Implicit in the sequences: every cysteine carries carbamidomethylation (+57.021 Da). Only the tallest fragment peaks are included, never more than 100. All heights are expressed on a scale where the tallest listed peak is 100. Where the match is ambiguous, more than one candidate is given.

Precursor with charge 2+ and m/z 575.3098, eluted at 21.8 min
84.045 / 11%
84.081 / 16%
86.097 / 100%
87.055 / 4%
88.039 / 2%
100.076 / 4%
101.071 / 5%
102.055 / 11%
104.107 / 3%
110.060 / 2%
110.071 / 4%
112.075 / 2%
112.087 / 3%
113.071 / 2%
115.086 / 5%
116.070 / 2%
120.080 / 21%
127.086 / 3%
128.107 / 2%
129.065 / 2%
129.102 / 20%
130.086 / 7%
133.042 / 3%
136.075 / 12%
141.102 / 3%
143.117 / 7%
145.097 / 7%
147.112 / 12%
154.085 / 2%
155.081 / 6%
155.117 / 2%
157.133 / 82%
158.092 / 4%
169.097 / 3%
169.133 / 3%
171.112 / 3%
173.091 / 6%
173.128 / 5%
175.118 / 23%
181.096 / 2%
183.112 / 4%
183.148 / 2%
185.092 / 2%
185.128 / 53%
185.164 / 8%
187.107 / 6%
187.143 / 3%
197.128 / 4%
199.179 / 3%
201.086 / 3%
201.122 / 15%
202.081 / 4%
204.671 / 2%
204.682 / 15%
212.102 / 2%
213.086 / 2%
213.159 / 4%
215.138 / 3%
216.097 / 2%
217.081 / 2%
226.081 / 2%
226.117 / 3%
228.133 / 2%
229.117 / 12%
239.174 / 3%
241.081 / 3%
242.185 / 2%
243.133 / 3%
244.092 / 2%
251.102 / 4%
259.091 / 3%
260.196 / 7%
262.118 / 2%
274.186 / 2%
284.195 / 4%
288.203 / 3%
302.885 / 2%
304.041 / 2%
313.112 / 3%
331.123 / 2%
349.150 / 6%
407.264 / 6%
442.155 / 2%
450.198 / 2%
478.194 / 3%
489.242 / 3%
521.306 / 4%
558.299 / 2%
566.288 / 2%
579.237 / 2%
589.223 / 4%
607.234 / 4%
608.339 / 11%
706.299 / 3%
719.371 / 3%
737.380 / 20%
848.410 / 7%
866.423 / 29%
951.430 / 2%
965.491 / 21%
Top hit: ALVEESNFLK
Estimated confidence: 0.99
Other candidates: none in contention
Mods: none | Theoretical neutral mass: 1148.6077 Da | Explained intensity: 69% | Precursor neutral mass: 1148.605 Da | Order not shown by the fragments: A1-L2
Assignments: 84.045 = imm E-H2O, 84.081 = imm K-NH3, 86.097 = imm L/I, 87.055 = imm N, 102.055 = imm E, 120.080 = imm F, 129.102 = y1-H2O, 130.086 = y1-NH3, 147.112 = y1, 157.133 = a2, 185.128 = b2, 185.164 = int(LV-CO), 201.122 = int(VE-CO), 202.081 = int(SN), 213.159 = int(LV), 217.081 = int(ES), 229.117 = int(VE), 241.081 = int(EE-H2O), 242.185 = y2-H2O, 259.091 = int(EE), 260.196 = y2, 262.118 = int(NF), 284.195 = b3, 313.112 = int(ESN-H2O), 331.123 = int(ESN), 349.150 = int(SNF), 407.264 = y3, 478.194 = int(ESNF), 521.306 = y4, 608.339 = y5, 719.371 = y6-H2O, 737.380 = y6, 848.410 = y7-H2O, 866.423 = y7, 965.491 = y8

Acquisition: Organism(s): Mus musculus. Sample conditions: genotype: wild type; treatment: anti-MCCA antibody pull-down. Digestion protease: trypsin. The instrument was Q Exactive, and the fragmentation method was HCD.